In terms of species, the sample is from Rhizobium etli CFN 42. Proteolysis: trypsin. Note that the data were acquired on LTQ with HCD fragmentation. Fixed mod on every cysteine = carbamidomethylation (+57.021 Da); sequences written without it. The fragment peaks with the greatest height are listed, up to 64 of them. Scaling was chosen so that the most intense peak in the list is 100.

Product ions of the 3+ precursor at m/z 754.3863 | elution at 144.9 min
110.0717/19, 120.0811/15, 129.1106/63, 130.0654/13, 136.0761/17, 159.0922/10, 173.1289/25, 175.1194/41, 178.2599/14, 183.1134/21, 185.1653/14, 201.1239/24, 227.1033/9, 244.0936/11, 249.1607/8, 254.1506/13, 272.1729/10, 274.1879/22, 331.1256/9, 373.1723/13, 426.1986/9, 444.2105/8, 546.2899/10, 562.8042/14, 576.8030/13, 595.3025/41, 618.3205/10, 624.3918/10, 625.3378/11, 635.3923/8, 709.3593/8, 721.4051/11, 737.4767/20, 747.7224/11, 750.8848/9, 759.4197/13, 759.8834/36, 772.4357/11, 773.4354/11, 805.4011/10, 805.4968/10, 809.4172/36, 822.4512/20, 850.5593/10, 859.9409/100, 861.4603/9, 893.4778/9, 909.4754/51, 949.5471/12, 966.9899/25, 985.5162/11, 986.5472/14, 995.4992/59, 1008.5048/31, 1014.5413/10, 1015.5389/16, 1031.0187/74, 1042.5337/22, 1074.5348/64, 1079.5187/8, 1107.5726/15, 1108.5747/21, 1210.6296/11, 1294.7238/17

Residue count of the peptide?
Number of residues: 20.

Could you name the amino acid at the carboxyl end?
R = arginine.

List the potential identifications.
{"LSAGDVTVTIDQPFRDELER": "99%"}

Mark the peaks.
{"120.08": "imm. F", "173.13": "a2", "175.12": "y1", "183.11": "b2-18", "201.12": "b2", "244.09": "internal DQ", "254.15": "b3-18", "331.13": "internal SAGD", "373.17": "internal GDVT", "426.20": "b5-18", "444.21": "b5", "546.29": "y4", "595.30": "y9^2+", "709.36": "y11^2+", "750.88": "y12-18^2+", "759.88": "y12^2+", "809.42": "y13^2+", "859.94": "y14^2+", "909.48": "y15^2+", "966.99": "y16^2+", "995.50": "y17^2+", "1031.02": "y18^2+", "1074.53": "y19^2+"}

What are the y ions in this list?
y1, y4, y9, y11, y12, y13, y14, y15, y16, y17, y18 and y19.

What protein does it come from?
Methyl-accepting chemotaxis protein (mcpW, Q2K6D8), residues 314 to 333.

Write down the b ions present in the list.
b2 and b5.

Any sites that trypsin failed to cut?
After R15; 1 in total.